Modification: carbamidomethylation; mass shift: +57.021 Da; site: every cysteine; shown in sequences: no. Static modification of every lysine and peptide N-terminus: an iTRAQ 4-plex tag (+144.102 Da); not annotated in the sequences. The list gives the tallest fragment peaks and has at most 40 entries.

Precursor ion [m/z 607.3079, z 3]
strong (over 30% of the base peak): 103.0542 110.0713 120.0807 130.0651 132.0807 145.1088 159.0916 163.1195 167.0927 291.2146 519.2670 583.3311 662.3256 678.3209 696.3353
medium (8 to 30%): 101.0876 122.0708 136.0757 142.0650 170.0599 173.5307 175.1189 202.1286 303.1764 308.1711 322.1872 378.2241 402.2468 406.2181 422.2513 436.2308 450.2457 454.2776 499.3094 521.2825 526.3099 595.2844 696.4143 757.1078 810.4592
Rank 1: FSSETWQNLGTLHR
Est. probability: 99%
Alternative assignments: none in contention
Formula: C78[13C]3H122N23[15N]O24 | Precursor error: -6.4 ppm | Protein match: Putative protein-lysine deacylase ABHD14B (ABHD14B, Q96IU4) | Location: 43-56 | Precursor neutral mass: 1818.902 Da | Order not shown by the fragments: F1-E4, W6-Q7, T11-H13
Peak identities: imm. H 110.0713, imm. F 120.0807, whole tag 145.1088, imm. W 159.0916, y1 175.1189, y4 526.3099, y5 583.3311, b4 595.2844, b5-H2O 678.3209, b5 696.3353, y6 696.4143, y7 810.4592

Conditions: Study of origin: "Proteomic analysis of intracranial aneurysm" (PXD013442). The analysed material came from Homo sapiens. The sample: material: brain vessel tissue; groups in itraq mix: control and three intracranial aneurysm subgroups (pooled). Proteolysis was carried out with trypsin. Instrument and fragmentation method: LTQ Orbitrap, HCD.